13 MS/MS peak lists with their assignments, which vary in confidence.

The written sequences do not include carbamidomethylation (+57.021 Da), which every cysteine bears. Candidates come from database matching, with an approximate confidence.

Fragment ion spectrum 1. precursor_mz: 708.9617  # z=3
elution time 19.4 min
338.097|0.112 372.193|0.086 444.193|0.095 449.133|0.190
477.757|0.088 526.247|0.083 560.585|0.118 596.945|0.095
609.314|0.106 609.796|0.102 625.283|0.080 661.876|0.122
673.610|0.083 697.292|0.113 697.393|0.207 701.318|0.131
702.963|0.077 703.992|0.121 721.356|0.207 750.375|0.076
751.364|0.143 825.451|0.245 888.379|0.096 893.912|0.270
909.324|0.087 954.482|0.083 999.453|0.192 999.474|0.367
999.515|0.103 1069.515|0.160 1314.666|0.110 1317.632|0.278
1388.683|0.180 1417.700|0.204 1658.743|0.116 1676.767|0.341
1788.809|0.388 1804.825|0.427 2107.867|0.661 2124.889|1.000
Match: CCQCQATFDEGAGHQVTR (fairly high, 90%)
PTMs: only the fixed ones | Order not fixed by the main ion series: C4-Q5, T7-F8, G11-R18
Peak assignments: 2124.889 is parent, 1804.825 is y16, 1676.767 is y15, 1317.632 is y12, 893.912 is y16-H2O++, 825.451 is y8, 449.133 is b3, 1388.683 is y13, 1069.515 is y10, 1658.743 is y15-H2O, 954.482 is y9, 702.963 is parent-H2O+++

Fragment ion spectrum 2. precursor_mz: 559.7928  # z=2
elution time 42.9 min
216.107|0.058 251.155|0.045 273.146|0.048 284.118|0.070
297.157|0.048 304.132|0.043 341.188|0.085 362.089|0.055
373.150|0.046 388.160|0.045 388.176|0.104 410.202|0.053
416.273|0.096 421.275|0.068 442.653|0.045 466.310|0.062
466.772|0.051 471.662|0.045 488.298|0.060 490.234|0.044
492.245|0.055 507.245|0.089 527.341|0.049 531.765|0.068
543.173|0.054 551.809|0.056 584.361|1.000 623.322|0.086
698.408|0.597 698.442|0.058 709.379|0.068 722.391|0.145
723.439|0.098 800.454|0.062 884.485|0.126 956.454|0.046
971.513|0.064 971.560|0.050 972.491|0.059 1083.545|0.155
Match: FSWNPAGAIR (fairly high, 90%)
PTMs: none | Order not fixed by the main ion series: P5-R10
Peak assignments: 584.361 is y6, 698.408 is y7, 884.485 is y8, 341.188 is y7-NH3++, 971.513 is y9, 297.157 is int. PAGA, 388.160 is int. SWN

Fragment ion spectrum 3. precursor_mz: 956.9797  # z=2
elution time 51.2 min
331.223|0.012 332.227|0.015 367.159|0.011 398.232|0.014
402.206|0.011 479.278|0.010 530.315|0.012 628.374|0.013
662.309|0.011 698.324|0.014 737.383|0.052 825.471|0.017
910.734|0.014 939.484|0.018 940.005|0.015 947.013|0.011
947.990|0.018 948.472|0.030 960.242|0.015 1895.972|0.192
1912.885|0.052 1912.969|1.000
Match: QVSSILSQFADFSGDRR (fairly high, 90%)
PTMs: none | Order not fixed by the main ion series: Q1-S4, S7-D11, F12-D15
Peak assignments: 737.383 is y6, 948.472 is parent-NH3++, 947.990 is parent-H2O++, 628.374 is b6, 331.223 is y2, 402.206 is b4

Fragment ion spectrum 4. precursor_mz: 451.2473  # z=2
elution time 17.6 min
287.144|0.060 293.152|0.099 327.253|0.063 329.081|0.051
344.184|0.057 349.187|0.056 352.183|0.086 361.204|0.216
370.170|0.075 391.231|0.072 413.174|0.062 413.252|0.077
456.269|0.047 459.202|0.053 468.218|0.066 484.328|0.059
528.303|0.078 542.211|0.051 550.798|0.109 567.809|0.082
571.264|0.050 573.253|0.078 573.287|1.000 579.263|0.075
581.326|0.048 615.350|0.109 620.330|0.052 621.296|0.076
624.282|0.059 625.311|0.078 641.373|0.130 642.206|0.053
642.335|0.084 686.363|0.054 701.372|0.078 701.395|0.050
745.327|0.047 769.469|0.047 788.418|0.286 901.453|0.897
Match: ISKPDWR (fairly high, 95%)
PTMs: none | Protein match: Importin subunit beta-1 (KPNB1, Q9FJD4) | Position in protein: 376-382 | Order not fixed by the main ion series: S2-K3, P4-D5, W6-R7
Peak assignments: 573.287 is y4, 788.418 is y6, 361.204 is y2, 287.144 is y4++, 459.202 is y3-NH3

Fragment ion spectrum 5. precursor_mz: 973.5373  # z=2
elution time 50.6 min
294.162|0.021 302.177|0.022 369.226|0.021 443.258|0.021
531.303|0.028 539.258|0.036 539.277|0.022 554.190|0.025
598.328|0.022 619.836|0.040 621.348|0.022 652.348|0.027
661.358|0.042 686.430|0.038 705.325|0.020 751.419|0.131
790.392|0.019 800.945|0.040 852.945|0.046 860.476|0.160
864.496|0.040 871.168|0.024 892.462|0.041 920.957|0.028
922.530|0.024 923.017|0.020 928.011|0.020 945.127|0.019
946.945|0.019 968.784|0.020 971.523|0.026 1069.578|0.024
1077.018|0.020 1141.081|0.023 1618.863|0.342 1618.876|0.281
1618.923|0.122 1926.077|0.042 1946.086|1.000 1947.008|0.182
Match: LITPNTVTQNIVLSGYGR (fairly high, 90%)
PTMs: none | Protein match: Pentatricopeptide repeat-containing protein At3g06430, chloroplastic (EMB2750, Q9SQU6) | Position in protein: 225-242 | Order not fixed by the main ion series: P4-N10, S14-R18
Peak assignments: 1946.086 is parent, 1618.863 is y15, 860.476 is y16++, 751.419 is y7, 800.945 is y15-H2O++, 864.496 is y8, 539.258 is y5, 652.348 is y6

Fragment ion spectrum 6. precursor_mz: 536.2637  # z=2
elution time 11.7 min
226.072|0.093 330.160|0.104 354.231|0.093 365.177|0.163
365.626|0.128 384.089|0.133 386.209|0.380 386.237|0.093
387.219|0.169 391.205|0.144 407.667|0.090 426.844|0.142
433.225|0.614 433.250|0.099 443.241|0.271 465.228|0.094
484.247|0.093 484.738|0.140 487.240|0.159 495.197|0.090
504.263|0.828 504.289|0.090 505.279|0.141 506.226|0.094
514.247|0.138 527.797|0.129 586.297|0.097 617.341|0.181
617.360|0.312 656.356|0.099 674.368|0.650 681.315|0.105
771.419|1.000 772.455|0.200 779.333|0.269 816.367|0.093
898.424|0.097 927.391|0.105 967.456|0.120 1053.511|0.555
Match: DANPGIASGGGR (fairly high, 90%)
PTMs: none | Order not fixed by the main ion series: D1-N3, I6-R12
Peak assignments: 771.419 is y9, 674.368 is y8, 386.209 is y9++, 617.341 is y7, 656.356 is y8-H2O

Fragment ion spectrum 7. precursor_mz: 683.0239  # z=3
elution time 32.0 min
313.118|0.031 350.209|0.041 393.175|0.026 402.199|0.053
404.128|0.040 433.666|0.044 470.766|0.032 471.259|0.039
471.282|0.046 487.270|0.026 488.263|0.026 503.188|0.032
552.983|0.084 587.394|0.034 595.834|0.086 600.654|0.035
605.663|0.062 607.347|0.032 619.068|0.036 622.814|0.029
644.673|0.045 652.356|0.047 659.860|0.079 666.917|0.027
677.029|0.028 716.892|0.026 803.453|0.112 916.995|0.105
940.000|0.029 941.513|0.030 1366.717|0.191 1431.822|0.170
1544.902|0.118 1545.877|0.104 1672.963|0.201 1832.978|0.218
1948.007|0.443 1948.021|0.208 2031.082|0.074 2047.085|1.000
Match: VDCQLLQHLHSENKLGR (fairly high, 90%)
PTMs: only the fixed ones | Order not fixed by the main ion series: H8-L9, S11-R17
Peak assignments: 2047.085 is parent, 1948.007 is y16, 1832.978 is y15, 1672.963 is y14, 1431.822 is y12, 1544.902 is y13, 803.453 is y7, 916.995 is y15++, 595.834 is y10++, 659.860 is y11++, 404.128 is int. DCQ, 470.766 is y8++, 503.188 is b4, 622.814 is b10++, 677.029 is parent-H2O+++

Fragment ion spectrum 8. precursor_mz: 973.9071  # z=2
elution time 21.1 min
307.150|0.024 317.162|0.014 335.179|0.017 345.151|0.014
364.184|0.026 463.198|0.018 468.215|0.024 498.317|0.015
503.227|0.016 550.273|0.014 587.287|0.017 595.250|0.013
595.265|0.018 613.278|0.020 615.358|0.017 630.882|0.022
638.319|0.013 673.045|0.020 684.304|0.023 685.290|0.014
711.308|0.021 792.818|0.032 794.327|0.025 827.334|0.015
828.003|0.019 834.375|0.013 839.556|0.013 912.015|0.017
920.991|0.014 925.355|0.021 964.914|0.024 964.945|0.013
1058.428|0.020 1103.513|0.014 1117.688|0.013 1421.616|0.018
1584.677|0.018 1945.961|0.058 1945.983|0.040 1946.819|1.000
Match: GGFTYSACVDDHSKDCK (fairly high, 90%)
PTMs: only the fixed ones | Order not fixed by the main ion series: G1-T4, Y5-A7, C8-D10, D11-S13, K14-K17
Peak assignments: 792.818 is y13++, 964.914 is parent-H2O++, 684.304 is b7, 1058.428 is b10, 550.273 is y4, 345.151 is b4-H2O, 595.250 is b6-H2O

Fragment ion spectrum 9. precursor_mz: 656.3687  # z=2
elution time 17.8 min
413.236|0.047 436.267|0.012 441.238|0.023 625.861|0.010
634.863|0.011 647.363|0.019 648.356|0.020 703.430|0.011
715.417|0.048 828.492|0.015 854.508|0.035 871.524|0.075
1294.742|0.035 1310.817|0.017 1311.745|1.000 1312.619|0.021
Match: VFGHPASIATRR (low, 60%)
Peak assignments: 871.524 is y8, 647.363 is parent-H2O++, 436.267 is y8++, 703.430 is y6

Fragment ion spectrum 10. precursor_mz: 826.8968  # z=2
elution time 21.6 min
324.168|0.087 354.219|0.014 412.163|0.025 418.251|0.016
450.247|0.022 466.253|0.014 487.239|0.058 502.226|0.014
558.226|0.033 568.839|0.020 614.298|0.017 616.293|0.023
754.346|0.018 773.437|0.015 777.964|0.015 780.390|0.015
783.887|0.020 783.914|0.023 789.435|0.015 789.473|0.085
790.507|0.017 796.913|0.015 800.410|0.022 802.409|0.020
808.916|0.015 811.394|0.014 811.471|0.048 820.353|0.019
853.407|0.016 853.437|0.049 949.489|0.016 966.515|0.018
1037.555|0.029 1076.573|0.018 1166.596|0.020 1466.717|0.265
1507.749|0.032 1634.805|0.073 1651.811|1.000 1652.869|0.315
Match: SVHYEAIEYEKER (fairly high, 90%)
PTMs: none | Order not fixed by the main ion series: S1-V2, E5-I7, E8-R13
Peak assignments: 1466.717 is y11, 324.168 is b3, 487.239 is b4, 853.407 is y6

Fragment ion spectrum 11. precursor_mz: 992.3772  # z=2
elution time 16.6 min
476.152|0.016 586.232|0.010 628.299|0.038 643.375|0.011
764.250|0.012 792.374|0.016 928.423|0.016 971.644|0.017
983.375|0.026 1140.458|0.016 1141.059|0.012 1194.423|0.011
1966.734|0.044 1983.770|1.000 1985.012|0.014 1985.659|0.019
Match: DCEAQCYEHYPHSCK (low, 60%)
Peak assignments: 628.299 is y5, 983.375 is parent-H2O++, 928.423 is y7, 476.152 is b4

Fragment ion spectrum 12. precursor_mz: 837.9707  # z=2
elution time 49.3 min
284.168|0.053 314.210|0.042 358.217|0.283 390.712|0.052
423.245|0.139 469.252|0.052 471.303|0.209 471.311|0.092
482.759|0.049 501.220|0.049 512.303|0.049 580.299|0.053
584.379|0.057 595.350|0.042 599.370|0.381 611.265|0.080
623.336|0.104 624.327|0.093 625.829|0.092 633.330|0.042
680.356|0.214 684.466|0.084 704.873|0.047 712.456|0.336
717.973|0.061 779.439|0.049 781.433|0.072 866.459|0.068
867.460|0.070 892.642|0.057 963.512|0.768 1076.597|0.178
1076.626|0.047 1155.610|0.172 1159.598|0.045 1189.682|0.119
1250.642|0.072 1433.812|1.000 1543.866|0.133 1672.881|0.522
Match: IQPFLLPSVGPHDVR (high, 99%)
PTMs: none | Protein match: Sorbitol dehydrogenase (SDH, Q9FJ95) | Position in protein: 31-45 | Order not fixed by the main ion series: P3-F4, S8-V9, P11-R15
Peak assignments: 1433.812 is y13, 963.512 is y9, 358.217 is int. PFL, 680.356 is y6, 471.303 is int. PFLL, 1076.597 is y10, 1543.866 is y14-H2O, 1189.682 is y11, 623.336 is y5, 781.433 is y14++, 867.460 is y8 M+1, 866.459 is y8, 469.252 is b4-NH3, 595.350 is y11++

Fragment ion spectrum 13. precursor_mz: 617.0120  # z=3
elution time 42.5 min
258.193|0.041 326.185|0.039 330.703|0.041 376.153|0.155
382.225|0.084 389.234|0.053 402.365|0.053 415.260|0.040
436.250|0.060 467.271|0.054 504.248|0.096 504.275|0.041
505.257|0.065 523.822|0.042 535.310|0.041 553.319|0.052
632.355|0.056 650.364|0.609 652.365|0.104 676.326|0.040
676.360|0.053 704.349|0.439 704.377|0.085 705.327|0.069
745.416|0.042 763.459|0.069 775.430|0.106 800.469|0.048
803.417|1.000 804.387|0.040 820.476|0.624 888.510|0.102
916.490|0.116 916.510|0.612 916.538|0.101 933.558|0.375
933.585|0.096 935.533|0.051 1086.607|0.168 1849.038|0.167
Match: SYRAPEVILGLPYDKK (fairly high, 90%)
PTMs: none | Order not fixed by the main ion series: S1-E6, P12-K16
Peak assignments: 803.417 is b7, 820.476 is y7, 916.510 is y8-NH3, 650.364 is y5, 704.349 is b6, 933.558 is y8, 1086.607 is b10, 1849.038 is parent, 376.153 is int. PYD, 916.490 is b8, 504.248 is int. PYDK, 382.225 is y6++, 632.355 is y5-H2O, 467.271 is y8++, 523.822 is y9++, 745.416 is y6-H2O

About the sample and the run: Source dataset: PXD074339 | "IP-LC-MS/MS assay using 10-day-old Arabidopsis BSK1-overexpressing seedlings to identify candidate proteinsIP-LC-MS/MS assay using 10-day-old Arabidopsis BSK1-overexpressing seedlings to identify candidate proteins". The sample was sourced from Arabidopsis thaliana. The study seeks proteins that interact with the kinase BSK1 in Arabidopsis. Experimental condition: material: seedlings; time: 10 days; extract: anti-GFP immunoprecipitation. The enzyme used for digestion was trypsin. MS/MS on timsTOF Pro, fragmentation by CID.